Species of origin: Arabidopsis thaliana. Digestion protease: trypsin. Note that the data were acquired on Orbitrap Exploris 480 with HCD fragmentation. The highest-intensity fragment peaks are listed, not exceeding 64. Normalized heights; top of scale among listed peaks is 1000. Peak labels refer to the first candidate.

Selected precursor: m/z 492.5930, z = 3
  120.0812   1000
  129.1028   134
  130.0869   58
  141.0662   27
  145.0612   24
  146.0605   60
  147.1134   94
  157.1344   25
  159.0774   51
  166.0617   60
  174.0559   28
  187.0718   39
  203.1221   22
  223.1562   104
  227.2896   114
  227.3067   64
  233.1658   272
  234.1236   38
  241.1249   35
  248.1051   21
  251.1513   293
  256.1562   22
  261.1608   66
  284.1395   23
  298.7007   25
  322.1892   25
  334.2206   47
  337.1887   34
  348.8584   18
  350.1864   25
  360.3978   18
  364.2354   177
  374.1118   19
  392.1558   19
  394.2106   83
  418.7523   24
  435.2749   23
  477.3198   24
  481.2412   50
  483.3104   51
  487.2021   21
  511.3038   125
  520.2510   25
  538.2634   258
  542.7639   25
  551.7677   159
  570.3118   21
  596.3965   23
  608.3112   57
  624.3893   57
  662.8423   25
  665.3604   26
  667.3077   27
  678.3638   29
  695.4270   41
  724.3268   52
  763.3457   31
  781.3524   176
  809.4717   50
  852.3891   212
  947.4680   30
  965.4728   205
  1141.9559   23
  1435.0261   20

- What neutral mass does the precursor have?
  The expression (m/z − 1.00728) × 3 evaluates to 1474.757 Da.

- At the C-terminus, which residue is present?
  That is lysine (K).

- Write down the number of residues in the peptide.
  Number of residues: 14.

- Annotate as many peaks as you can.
  y1	147.1134
y2	337.1887
y3	394.2106
y4	481.2412
y4++	241.1249
y5	538.2634
y6	667.3077
y7	724.3268
y8	781.3524
y9	852.3891
y10	965.4728
y11++	551.7677
y12++	608.3112
b2	261.1608
b4	511.3038
b4++	256.1562
b5	624.3893
b6	695.4270
b8	809.4717
y1-H2O	129.1028
y1-NH3	130.0869
y5-H2O	520.2510
y8-H2O	763.3457
y10-H2O	947.4680
y11-H2O++	542.7639
a2	233.1658
a4	483.3104
a5	596.3965
GS internal	145.0612
GE-CO internal	159.0774
GE internal	187.0718
LH-CO internal	223.1562
GW[+3.9949] internal	248.1051
LH internal	251.1513
HLA internal	322.1892
LLH internal	364.2354
GSGW[+3.9949] internal	392.1558
LHLA internal	435.2749
LLHL internal	477.3198
immonium F	120.0812

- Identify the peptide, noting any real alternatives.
  FLLHLAGGEGSGW[+3.9949]K
ID confidence: highly likely, 90%
Next best: none in contention

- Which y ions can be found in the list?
  y1, y2, y3, y4, y5, y6, y7, y8, y9, y10, y11 and y12.

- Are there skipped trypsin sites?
  Count: 0.

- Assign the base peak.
  The peak at m/z 120.0812 is assigned to immonium F, which represents the immonium ion of phenylalanine.